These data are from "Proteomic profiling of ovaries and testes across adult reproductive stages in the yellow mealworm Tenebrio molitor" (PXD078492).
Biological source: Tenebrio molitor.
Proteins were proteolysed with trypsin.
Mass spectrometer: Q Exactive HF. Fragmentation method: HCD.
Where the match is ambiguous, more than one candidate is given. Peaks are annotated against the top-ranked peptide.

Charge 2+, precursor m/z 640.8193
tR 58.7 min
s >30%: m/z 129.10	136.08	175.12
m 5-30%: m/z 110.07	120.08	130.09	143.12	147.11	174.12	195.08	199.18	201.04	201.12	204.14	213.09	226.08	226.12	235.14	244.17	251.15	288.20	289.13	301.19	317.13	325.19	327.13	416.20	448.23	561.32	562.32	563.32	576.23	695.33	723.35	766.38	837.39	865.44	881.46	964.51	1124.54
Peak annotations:
mz,ion
147.11,y1
204.14,y2
695.33,y7
766.38,y8
865.44,y9
964.51,y10
1124.54,y11
317.13,b2
416.20,b3
130.09,y1-NH3
129.10,a1
289.13,a2
136.08,immonium Y
Candidates, best first:
1) (cam)-VC(cam)VVAGYGDVGK: 85%
PTMs: carbamidomethylation on the N-terminus and carbamidomethylation on C2 | Theoretical neutral mass: 1279.6231 Da | Bonds covered: 7 of 11 | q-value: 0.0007 | Neutral mass: 1279.624 Da